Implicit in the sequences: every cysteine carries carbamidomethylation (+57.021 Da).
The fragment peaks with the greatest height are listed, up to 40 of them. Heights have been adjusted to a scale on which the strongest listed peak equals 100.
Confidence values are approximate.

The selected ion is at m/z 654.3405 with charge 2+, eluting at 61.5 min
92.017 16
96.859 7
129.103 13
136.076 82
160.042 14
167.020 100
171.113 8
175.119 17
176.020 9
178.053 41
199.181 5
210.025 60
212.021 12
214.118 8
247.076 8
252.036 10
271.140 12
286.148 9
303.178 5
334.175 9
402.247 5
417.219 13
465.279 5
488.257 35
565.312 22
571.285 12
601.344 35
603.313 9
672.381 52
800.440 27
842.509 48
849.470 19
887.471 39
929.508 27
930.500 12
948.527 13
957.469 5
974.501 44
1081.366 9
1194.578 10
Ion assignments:
| m/z | ion |
|---|---|
| 175.119 | y1 +R |
| 303.178 | y2 +Q |
| 417.219 | y3 +N |
| 488.257 | y4 +A |
| 601.344 | y5 +L |
| 672.381 | y6 +A |
| 800.440 | y7 +Q |
| 887.471 | y8 +S |
| 974.501 | y9 +S |
| 1194.578 | y11 +GY |
| 171.113 | b2 +LG |
| 334.175 | b3 +Y |
| 286.148 | y2-17 |
| 957.469 | y9-17 |
| 136.076 | immonium Y |
Matches:
#1 LGYSSQALANQR, confident
PTMs: none
Elemental formula: C55H90N18O19
Theoretical neutral mass: 1306.6630 Da
Error: +2.7 ppm
Matched intensity: 44%
Cleavages seen: 11 of 11
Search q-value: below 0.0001
Protein match: Enterochelin esterase N-terminal domain-containing protein (PA2452, Q9I130)
Organism: Pseudomonas aeruginosa

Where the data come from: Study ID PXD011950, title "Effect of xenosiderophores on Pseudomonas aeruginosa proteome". The sample material stems from Pseudomonas aeruginosa PAO1. Experimental condition: strain: PAO1; material: cell lysate; medium: iron-starvation medium. Digestion was done with trypsin. Data were collected on Q Exactive.